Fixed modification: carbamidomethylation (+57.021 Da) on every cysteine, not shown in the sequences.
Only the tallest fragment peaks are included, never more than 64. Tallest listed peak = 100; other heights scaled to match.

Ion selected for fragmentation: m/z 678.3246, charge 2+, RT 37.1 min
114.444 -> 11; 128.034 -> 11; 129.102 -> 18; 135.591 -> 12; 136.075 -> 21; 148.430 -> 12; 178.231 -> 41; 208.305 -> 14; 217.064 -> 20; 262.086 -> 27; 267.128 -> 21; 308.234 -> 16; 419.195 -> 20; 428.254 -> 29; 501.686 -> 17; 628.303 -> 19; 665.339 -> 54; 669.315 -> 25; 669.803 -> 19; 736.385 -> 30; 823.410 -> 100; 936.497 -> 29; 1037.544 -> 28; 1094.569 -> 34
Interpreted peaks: 665.339 -> y7, 736.385 -> y8, 823.410 -> y9, 936.497 -> y10, 1037.544 -> y11, 1094.569 -> y12, 262.086 -> b2, 669.315 -> parent-H2O(2+), 669.803 -> parent-NH3(2+), 136.075 -> Imm-Y
Top hit: M[Oxidation]NGTLSAGAAAGYR
Confidence: high, 90%
Mods: oxidation on M1
Theoretical neutral mass: 1354.6299 Da
Intensity explained: 59%
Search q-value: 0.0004
Neutral mass: 1354.635 Da
Order taken from the database: M1-N2, G8-R14

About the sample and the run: Species sampled: Mus musculus. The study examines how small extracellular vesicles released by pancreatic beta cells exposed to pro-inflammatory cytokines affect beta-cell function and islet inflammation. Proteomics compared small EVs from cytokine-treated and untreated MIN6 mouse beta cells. Proteins were proteolysed with trypsin. The peptide ions were fragmented by HCD; the mass spectrometer was Orbitrap Fusion Lumos.